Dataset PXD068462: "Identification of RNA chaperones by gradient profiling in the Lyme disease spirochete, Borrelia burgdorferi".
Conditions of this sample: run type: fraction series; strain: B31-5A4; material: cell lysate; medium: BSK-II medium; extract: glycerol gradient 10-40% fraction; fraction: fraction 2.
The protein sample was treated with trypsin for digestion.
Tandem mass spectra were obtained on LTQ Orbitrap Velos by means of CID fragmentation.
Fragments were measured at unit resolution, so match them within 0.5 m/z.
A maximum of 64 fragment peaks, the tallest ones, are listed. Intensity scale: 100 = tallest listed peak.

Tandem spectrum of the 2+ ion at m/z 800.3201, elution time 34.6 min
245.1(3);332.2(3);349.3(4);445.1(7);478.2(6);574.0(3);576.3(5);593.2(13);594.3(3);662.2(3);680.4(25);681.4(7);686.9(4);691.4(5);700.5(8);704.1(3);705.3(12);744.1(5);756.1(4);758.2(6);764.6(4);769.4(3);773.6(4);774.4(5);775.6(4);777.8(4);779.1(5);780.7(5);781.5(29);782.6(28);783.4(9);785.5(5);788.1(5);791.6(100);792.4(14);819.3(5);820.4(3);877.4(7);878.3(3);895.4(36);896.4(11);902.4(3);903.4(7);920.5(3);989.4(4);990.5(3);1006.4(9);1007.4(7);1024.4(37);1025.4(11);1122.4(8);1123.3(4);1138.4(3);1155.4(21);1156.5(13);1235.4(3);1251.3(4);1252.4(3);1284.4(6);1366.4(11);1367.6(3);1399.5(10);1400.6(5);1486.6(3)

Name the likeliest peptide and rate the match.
{"ISDEMENTSDEDSK": "99%"}

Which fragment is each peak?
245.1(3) ?;332.2(3) y3-NH3+;349.3(4) ?;445.1(7) b4+;478.2(6) y4+;574.0(3) ?;576.3(5) ?;593.2(13) y5+;594.3(3) y5+ isotope;662.2(3) y6-H2O+;680.4(25) y6+;681.4(7) y6+ isotope;686.9(4) ?;691.4(5) ?;700.5(8) ?;704.1(3) ?;705.3(12) b6+;744.1(5) ?;756.1(4) ?;758.2(6) ?;764.6(4) ?;769.4(3) ?;773.6(4) ?;774.4(5) ?;775.6(4) ?;777.8(4) ?;779.1(5) ?;780.7(5) ?;781.5(29) y7+;782.6(28) ?;783.4(9) ?;785.5(5) ?;788.1(5) ?;791.6(100) precursor-H2O++;792.4(14) ?;819.3(5) b7+;820.4(3) b7+ isotope;877.4(7) y8-H2O+;878.3(3) ?;895.4(36) y8+;896.4(11) y8+ isotope;902.4(3) b8-H2O+;903.4(7) b8-NH3+;920.5(3) b8+;989.4(4) b9-H2O+;990.5(3) ?;1006.4(9) y9-H2O+;1007.4(7) ?;1024.4(37) y9+;1025.4(11) y9+ isotope;1122.4(8) b10+;1123.3(4) b10+ isotope;1138.4(3) y10-NH3+;1155.4(21) y10+;1156.5(13) y10+ isotope;1235.4(3) ?;1251.3(4) b11+;1252.4(3) b11+ isotope;1284.4(6) y11+;1366.4(11) b12+;1367.6(3) ?;1399.5(10) y12+;1400.6(5) y12+ isotope;1486.6(3) y13+